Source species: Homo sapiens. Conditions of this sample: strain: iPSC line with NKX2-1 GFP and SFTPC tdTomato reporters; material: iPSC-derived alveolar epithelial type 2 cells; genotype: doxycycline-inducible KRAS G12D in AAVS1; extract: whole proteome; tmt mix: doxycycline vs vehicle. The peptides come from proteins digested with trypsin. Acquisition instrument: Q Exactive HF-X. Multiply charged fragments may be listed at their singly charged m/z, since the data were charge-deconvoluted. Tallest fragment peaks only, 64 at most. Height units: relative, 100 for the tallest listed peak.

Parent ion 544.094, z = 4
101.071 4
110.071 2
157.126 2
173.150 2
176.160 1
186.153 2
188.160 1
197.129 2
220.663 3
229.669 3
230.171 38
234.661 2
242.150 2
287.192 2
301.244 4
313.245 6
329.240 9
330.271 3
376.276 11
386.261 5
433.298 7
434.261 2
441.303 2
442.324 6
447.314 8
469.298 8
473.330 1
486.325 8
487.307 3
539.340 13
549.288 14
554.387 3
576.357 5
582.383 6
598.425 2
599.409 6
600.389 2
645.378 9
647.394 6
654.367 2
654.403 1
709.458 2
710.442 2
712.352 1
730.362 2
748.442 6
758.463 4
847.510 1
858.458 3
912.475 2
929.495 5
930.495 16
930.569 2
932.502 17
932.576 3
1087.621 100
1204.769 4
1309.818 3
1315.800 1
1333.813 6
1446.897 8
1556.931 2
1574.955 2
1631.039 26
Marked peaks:
* 376.28 = y1+
* 447.31 = y2+
* 576.36 = y3+
* 647.39 = y4+
* 748.44 = y5+
* 847.51 = y6+
* 1204.77 = y7+
* 1333.81 = y8+
* 1446.90 = y9+
* 1574.96 = y10+
* 486.33 = b2+
* 599.41 = b3+
* 1315.80 = y8-H2O+
* 1556.93 = y10-H2O+
* 469.30 = b2-NH3+
* 234.66 = b2-H2O++
* 582.38 = b3-NH3+
* 709.46 = b4-H2O+
* 710.44 = b4-NH3+
* 1309.82 = b7-NH3+
* 101.07 = a1+
* 600.39 = internal LEK[+229.1629]
* 230.17 = intact tag
Candidate sequences:
1. QK[+229.1629]LQLEK[+229.1629]VTAEAK[+229.1629] (confidence 0.99)